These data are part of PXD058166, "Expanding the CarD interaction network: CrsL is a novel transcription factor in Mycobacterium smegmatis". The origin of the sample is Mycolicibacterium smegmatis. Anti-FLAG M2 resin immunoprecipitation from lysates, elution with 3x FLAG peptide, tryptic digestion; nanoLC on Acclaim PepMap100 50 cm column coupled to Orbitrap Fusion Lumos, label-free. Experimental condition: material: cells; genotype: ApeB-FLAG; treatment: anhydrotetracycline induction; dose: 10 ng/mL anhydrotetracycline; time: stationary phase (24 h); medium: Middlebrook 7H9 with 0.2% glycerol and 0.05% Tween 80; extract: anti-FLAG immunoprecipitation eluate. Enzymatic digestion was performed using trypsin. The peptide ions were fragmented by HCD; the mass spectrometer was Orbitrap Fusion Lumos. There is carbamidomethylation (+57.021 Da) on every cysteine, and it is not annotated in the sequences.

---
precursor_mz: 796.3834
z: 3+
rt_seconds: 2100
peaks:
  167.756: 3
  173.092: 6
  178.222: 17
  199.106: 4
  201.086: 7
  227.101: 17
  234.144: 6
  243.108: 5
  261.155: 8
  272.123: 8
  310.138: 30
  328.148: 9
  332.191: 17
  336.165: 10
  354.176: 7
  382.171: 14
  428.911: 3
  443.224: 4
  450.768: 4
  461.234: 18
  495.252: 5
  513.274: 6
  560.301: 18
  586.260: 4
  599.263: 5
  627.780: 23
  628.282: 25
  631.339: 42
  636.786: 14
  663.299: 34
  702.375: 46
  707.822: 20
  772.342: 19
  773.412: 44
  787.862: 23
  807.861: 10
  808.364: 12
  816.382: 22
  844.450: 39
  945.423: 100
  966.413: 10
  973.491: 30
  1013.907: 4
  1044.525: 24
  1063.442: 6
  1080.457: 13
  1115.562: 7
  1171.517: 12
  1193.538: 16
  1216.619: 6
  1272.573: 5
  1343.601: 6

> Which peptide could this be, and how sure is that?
{"RGVAESTDEPETAAEAAAAVEAGGK": "high, 99%"}

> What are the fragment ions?
173.092 → int TA
199.106 → int EP-CO
201.086 → int AE
227.101 → int EP
261.155 → y3
272.123 → int AAE
310.138 → int PET-H2O
328.148 → int PET
332.191 → y4
443.224 → y5-H2O
461.234 → y5
513.274 → b5
560.301 → y6
586.260 → b11^2
599.263 → int PETAAE
627.780 → b12-H2O^2
628.282 → b12-H2O^2 13C
631.339 → y7
636.786 → b12^2
663.299 → b13-H2O^2
702.375 → y8
707.822 → b14^2
772.342 → b15^2
773.412 → y9
807.861 → b16^2
808.364 → b16^2 13C
816.382 → b8
844.450 → y10
945.423 → b9
973.491 → y11
1044.525 → y12
1115.562 → y13
1171.517 → b11
1216.619 → y14
1272.573 → b12
1343.601 → b13

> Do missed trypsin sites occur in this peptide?
1; cleavage was missed after R1.

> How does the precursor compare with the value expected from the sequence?
Against the calculated m/z of 796.3822, the error is +1.5 ppm.

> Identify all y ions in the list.
y3, y4, y5, y6, y7, y8, y9, y10, y11, y12, y13 and y14.